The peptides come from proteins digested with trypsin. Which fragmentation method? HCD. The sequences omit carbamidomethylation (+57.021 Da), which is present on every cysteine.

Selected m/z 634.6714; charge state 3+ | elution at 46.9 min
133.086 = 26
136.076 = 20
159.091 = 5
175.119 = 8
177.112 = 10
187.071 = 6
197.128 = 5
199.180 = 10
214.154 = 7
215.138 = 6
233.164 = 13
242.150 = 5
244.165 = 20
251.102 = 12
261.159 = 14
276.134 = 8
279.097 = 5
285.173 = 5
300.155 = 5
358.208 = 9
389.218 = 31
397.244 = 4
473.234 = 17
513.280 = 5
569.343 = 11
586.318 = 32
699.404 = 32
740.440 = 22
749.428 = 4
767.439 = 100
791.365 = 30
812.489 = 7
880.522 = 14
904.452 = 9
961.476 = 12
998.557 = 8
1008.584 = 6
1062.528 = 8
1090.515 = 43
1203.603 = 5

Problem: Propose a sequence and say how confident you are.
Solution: DYLRQDIGEILIDNPK
ID confidence: firm, 99%

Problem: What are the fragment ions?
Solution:
Imm-Y	136.08
int GE	187.07
y2	244.17
a2	251.10
b2	279.10
int IGE	300.16
y3	358.21
y4	473.23
int LRQD	513.28
y5	586.32
y6	699.40
b6	791.37
y7	812.49
b7	904.45
b8	961.48
y9	998.56
b9	1090.52
b10	1203.60
Further peaks fit a co-eluting peptide: LFQLPTPPLSR, 2+, precursor 634.87. Ions: y1 175.12, b2 261.16, b3 389.22, y5 569.34, y7 767.44, y8 880.52, y9 1008.58